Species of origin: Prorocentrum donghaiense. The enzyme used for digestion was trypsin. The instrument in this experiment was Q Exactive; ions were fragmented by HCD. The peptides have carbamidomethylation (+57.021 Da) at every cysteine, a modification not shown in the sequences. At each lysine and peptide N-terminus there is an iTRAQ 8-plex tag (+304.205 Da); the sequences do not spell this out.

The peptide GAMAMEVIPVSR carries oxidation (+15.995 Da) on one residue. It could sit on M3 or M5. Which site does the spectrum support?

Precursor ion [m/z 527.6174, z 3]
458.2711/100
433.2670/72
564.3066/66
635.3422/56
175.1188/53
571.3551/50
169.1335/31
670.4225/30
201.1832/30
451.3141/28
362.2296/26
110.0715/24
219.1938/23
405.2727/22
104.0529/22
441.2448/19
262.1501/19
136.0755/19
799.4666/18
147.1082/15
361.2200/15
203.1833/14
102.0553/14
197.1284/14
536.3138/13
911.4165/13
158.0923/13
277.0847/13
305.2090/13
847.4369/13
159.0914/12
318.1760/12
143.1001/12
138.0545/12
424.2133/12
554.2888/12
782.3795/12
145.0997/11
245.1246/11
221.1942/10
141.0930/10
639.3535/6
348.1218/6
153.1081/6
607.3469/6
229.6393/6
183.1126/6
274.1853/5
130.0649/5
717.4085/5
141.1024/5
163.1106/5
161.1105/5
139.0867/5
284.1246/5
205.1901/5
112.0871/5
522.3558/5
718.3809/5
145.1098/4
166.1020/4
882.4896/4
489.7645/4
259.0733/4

b3 at 564.3066 and b4 at 635.3422: consistent with M5, not with M3. It is on M5, making the peptide GAMAM(ox)EVIPVSR.

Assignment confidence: 99%
Ions assigned:
102.0553 E immonium
104.0529 M immonium
112.0871 R-17 immonium
158.0923 y1-17
169.1335 internal-PV-28
175.1188 y1
197.1284 internal-PV
229.6393 y4^2+
245.1246 y2-17
259.0733 internal-M(ox)E-18
262.1501 y2
277.0847 internal-M(ox)E
305.2090 cleaved tag
348.1218 internal-AM(ox)E
361.2200 y3
362.2296 b1
405.2727 a2
433.2670 b2
441.2448 y4-17
458.2711 y4
536.3138 a3
564.3066 b3
571.3551 y5
635.3422 b4
670.4225 y6
718.3809 b5-64
782.3795 b5
799.4666 y7
911.4165 b6